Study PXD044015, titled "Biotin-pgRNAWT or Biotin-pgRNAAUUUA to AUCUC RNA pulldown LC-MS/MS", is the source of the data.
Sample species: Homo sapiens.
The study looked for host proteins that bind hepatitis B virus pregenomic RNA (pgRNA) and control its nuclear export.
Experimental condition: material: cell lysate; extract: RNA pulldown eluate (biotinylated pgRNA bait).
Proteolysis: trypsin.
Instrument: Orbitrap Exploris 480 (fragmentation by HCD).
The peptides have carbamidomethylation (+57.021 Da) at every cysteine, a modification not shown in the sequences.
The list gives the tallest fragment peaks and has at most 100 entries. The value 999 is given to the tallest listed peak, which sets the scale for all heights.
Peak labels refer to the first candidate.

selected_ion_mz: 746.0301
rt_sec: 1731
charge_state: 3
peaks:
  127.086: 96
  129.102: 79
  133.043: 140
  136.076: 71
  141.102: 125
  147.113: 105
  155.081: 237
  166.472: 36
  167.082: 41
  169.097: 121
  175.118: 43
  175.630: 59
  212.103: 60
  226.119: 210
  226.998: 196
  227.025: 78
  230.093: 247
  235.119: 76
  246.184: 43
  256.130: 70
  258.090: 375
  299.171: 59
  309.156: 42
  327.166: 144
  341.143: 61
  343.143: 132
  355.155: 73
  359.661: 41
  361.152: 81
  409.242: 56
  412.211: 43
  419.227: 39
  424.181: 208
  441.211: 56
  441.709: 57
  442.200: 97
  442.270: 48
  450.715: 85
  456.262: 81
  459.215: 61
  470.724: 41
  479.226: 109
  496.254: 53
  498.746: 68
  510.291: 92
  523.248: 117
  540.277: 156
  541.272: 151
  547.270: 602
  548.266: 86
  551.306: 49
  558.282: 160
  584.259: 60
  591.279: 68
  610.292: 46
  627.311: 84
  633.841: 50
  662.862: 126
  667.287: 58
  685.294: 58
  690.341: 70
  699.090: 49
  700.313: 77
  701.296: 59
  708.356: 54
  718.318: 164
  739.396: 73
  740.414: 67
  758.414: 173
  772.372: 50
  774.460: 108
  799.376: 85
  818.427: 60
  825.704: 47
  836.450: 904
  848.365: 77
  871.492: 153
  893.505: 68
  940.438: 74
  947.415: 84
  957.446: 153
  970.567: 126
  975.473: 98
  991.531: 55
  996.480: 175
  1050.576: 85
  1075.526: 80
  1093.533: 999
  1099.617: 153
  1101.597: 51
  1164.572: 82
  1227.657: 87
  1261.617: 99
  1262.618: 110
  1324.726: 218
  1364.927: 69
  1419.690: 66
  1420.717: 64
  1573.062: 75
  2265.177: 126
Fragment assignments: 127.086 (GP-28 internal) | 129.102 (y(1)-18) | 133.043 (immonium C(cam)) | 136.076 (immonium Y) | 141.102 (PA-28 internal) | 147.113 (y(1)) | 155.081 (GP internal) | 169.097 (PA internal) | 212.103 (b(2)-18) | 226.119 (GPA internal) | 246.184 (y(2)) | 256.130 (TGP internal) | 258.090 (PC internal) | 309.156 (PTQ-18 internal) | 327.166 (PTQ internal) | 341.143 (b(3)-17) | 343.143 (TVC-18 internal) | 361.152 (TVC internal) | 409.242 (y(3)) | 441.211 (b(4)-18) | 459.215 (b(4)) | 498.746 (y(8)(2+)) | 510.291 (y(4)) | 540.277 (b(5)-18) | 547.270 (y(9)(2+)) | 558.282 (b(5)) | 591.279 (PTQTY internal) | 685.294 (PCPTQT internal) | 690.341 (PTQTYV internal) | 700.313 (b(6)-18) | 701.296 (b(6)-17) | 718.318 (b(6)) | 739.396 (y(6)) | 799.376 (b(7)-18) | 836.450 (y(7)) | 957.446 (b(9)-18) | 996.480 (y(8)) | 1075.526 (y(9)-18) | 1093.533 (y(9)) | 1164.572 (y(10)) | 1261.617 (y(11)) | 1262.618 (y(11)+i) | 1419.690 (y(13))
Assignment: QTQTVCVTGPAPCPTQTYVK
Match confidence: very strong, 99%
Mods: only the fixed ones; Share of listed intensity explained: 58%; Bonds covered: 14 of 19; Precursor neutral mass: 2235.068 Da; Order taken from the database: Q1-T4, T8-G9, T15-Q16